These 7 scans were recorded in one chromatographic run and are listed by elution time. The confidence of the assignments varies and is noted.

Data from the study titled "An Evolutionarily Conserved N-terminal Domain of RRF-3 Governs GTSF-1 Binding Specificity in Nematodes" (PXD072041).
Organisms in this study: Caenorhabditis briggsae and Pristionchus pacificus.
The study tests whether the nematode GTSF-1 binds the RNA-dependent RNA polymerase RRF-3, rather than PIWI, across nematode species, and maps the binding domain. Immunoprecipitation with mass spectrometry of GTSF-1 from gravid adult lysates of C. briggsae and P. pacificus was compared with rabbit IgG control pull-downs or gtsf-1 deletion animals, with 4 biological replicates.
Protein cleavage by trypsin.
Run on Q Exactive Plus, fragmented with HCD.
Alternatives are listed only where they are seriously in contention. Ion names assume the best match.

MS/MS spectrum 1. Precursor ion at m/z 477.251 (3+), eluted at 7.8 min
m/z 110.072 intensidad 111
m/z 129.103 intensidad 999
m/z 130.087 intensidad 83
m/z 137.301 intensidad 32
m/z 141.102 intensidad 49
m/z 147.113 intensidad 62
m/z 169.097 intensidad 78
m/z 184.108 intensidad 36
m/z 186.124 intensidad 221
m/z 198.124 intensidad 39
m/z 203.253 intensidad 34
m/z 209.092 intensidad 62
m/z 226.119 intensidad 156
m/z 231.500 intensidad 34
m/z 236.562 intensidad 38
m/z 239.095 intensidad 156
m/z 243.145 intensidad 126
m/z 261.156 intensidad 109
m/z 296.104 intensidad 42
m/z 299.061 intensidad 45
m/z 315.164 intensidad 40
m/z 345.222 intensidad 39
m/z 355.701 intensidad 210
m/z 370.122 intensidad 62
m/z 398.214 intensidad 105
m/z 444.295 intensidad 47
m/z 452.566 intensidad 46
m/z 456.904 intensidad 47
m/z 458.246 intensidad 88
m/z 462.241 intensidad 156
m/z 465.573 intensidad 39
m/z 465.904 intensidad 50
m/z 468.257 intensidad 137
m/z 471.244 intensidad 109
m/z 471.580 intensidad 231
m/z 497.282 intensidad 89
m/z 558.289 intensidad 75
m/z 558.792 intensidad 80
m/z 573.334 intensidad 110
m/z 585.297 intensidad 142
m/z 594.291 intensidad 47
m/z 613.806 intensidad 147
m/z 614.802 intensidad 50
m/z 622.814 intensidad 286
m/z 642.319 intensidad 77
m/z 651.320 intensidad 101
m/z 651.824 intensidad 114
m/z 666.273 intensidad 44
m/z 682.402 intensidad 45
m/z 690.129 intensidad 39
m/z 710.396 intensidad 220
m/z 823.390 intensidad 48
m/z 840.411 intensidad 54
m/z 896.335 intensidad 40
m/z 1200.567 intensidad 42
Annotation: -
Matches: none found

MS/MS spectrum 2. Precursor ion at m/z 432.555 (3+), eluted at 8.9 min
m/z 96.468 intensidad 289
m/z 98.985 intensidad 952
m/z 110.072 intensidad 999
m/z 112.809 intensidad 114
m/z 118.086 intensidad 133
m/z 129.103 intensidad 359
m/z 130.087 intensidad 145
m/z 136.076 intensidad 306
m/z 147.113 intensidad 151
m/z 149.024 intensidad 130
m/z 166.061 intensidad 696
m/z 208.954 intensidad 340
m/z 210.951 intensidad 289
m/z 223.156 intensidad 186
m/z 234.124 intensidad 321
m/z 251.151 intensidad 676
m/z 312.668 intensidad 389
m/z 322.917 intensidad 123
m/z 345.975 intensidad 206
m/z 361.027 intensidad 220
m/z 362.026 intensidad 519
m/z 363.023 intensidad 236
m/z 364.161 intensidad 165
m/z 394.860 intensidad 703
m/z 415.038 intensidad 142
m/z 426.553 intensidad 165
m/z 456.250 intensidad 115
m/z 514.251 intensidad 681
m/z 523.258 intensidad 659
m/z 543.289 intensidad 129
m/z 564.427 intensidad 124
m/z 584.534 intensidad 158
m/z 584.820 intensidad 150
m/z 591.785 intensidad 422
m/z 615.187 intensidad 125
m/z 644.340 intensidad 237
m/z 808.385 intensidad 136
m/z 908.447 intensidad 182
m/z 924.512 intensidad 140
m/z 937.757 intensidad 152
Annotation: 110.072 is H immonium | 129.103 is y1-18 | 130.087 is y1-17 | 136.076 is Y immonium | 147.113 is y1 | 223.156 is a2 | 251.151 is b2 | 394.860 is y10(3+) | 426.553 is parent-18(3+) | 456.250 is y4 | 514.251 is y9-18(2+) | 523.258 is y9(2+) | 543.289 is y5 | 591.785 is y10(2+) | 644.340 is y6 | 908.447 is y8
Matches:
  IHHTYTSHATK	high
Source protein: Fat-2 (WBGene00108288, A0A454Y0M5)

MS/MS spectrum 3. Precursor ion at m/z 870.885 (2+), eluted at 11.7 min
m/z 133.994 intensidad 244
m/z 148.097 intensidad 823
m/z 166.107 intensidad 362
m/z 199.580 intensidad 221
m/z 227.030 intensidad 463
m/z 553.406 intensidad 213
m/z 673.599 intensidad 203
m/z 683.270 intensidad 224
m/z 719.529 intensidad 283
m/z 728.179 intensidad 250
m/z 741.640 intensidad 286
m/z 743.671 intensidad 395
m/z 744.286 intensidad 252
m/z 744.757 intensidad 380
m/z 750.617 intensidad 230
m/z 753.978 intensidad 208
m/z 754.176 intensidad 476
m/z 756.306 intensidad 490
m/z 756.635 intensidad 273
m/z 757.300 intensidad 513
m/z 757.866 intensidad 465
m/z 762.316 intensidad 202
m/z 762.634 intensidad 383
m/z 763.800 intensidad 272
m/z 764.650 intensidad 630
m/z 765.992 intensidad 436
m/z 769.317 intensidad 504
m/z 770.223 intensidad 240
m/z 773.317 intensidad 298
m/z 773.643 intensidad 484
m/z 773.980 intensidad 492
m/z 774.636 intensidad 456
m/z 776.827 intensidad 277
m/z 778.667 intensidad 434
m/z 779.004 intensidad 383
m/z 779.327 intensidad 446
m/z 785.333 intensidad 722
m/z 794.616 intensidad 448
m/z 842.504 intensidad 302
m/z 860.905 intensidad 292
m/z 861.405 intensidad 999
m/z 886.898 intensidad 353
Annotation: -
Matches: no reliable match

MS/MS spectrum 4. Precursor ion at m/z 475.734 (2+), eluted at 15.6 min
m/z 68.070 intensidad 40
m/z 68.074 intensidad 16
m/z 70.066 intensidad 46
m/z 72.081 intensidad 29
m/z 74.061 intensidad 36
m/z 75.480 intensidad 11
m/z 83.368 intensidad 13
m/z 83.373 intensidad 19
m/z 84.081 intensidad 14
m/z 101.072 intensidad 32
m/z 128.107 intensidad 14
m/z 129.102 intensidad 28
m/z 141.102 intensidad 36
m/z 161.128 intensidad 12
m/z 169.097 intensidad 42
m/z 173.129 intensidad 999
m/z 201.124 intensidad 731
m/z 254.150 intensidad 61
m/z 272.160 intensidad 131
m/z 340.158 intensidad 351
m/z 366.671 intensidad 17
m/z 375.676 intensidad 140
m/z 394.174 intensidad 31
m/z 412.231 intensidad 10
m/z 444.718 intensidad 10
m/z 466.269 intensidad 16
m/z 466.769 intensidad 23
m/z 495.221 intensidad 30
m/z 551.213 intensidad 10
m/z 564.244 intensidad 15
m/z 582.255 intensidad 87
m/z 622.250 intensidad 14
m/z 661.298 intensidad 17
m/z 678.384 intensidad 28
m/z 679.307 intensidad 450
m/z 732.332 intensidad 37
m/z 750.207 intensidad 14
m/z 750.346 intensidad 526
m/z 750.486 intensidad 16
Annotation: 70.066 is P immonium | 72.081 is V immonium | 74.061 is a1 | 84.081 is K-17 immonium | 129.102 is y1-18 | 141.102 is AP-28 internal | 169.097 is AP internal | 173.129 is a2 | 201.124 is b2 | 254.150 is b3-18 | 272.160 is b3 | 340.158 is y6(2+) | 366.671 is y7-18(2+) | 375.676 is y7(2+) | 394.174 is y3 | 495.221 is y4 | 564.244 is y5-18 | 582.255 is y5 | 661.298 is y6-18 | 679.307 is y6 | 732.332 is y7-18 | 750.346 is y7
Matches:
  TVAPSTC[+57.0215]SK	fairly high

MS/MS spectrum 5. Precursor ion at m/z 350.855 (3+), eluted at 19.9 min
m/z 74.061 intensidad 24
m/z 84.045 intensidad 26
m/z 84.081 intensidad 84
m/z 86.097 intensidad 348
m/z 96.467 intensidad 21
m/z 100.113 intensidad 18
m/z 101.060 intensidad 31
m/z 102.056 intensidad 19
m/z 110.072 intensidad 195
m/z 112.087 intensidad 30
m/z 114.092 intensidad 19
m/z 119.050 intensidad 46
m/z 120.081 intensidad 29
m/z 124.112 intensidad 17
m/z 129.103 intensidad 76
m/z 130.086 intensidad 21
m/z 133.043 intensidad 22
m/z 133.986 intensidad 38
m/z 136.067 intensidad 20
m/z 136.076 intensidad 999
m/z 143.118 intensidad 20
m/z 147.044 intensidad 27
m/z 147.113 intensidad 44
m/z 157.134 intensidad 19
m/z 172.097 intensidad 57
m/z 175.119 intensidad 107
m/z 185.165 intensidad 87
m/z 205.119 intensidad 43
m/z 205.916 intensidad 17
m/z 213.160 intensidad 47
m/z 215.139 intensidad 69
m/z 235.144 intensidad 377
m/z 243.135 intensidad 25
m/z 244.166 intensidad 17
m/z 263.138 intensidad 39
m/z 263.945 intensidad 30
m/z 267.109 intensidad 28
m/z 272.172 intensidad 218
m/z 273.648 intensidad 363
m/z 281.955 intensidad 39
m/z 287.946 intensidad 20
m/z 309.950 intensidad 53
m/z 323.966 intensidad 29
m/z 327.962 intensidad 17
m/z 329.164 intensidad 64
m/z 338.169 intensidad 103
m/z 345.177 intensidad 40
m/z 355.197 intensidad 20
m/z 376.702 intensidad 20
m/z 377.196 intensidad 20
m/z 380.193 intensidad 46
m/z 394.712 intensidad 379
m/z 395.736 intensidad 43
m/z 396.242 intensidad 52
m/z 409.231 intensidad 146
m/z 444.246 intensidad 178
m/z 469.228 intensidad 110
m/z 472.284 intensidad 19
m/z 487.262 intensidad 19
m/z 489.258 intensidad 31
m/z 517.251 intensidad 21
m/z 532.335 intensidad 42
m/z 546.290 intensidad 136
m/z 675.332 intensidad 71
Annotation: -
Matches: unassigned

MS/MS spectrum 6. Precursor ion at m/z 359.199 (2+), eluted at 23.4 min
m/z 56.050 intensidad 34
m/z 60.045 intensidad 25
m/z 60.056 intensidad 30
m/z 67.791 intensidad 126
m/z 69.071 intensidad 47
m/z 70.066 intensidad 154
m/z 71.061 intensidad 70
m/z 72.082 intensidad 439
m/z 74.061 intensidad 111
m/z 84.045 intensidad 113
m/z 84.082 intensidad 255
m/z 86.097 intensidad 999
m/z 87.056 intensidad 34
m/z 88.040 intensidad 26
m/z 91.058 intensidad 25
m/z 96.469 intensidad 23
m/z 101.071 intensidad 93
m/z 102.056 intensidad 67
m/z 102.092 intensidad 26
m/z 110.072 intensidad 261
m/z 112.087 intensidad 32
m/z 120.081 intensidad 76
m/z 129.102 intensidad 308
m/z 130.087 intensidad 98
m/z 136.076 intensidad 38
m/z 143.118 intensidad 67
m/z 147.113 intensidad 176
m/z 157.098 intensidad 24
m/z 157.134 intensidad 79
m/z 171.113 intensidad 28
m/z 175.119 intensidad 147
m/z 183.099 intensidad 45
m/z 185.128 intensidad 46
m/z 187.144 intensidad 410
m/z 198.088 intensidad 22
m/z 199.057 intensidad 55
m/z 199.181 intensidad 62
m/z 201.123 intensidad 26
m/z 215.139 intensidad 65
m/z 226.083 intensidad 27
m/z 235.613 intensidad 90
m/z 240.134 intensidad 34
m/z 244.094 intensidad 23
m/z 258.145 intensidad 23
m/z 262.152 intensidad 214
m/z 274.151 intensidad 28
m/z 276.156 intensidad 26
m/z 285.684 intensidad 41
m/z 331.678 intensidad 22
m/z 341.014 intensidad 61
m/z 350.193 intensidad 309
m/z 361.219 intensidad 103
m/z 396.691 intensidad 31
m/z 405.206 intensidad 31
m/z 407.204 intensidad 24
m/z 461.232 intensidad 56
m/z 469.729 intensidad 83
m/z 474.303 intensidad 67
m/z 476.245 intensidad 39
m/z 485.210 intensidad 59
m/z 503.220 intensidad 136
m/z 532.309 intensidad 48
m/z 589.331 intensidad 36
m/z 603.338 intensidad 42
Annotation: -
Matches: unknown

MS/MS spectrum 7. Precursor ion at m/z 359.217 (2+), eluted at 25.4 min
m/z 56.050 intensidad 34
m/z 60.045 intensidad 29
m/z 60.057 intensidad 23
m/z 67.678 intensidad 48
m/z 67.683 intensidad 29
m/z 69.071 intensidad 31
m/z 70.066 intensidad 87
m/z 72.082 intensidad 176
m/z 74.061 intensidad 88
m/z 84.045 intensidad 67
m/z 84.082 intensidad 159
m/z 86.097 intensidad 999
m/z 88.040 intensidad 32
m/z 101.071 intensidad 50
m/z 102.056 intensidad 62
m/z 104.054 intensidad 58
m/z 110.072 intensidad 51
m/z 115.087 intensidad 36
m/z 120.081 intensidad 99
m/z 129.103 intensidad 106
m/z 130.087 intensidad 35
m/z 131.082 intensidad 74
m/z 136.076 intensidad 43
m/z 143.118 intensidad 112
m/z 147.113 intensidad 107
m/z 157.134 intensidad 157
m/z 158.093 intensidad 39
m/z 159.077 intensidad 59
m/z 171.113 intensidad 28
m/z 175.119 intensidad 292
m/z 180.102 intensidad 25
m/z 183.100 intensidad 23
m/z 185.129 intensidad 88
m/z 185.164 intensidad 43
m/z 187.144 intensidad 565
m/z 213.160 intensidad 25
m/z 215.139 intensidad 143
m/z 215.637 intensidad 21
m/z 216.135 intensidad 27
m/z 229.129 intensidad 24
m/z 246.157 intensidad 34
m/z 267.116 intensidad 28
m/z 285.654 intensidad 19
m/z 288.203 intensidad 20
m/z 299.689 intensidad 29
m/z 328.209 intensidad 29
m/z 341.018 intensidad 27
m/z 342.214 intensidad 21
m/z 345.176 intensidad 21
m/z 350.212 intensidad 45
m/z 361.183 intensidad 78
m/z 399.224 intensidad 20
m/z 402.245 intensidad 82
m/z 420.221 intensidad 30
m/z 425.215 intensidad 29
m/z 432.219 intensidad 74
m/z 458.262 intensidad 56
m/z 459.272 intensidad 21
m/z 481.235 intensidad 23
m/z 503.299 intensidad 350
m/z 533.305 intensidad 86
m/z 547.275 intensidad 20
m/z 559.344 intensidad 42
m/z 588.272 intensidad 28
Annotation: 72.082 is V immonium | 74.061 is a1 | 86.097 is L/I immonium | 131.082 is TG-28 internal | 143.118 is VA-28 internal | 158.093 is y1-17 | 159.077 is TG internal | 171.113 is VA internal | 175.119 is y1 | 187.144 is a2 | 215.139 is b2 | 229.129 is y2-17 | 246.157 is y2 | 299.689 is y6-18(2+) | 350.212 is parent-18(2+) | 402.245 is y4 | 503.299 is y5
Matches:
  TLTGVAR	very low